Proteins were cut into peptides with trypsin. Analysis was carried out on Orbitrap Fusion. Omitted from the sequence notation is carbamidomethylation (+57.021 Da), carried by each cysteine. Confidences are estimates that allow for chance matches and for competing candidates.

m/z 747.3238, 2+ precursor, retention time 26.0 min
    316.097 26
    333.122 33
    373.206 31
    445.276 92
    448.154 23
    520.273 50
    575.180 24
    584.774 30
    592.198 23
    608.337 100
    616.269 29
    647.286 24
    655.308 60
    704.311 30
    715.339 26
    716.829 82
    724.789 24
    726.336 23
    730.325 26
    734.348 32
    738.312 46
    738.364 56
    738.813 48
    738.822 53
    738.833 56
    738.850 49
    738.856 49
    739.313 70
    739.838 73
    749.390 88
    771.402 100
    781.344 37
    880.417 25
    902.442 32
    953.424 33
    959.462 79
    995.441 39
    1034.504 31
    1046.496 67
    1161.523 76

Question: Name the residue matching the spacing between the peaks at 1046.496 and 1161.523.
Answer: The peaks are 115.027 apart, matching aspartate (D) with residue mass 115.027.

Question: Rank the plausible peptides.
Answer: SNMDSGMYYGIQK (99%)

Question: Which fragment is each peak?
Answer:
445.28 y4
608.34 y5
771.40 y6
902.44 y7
959.46 y8
1046.50 y9
1161.52 y10
333.12 b3
592.20 b6
316.10 b3-NH3
575.18 b6-NH3
738.31 precursor-H2O++
738.81 precursor-NH3++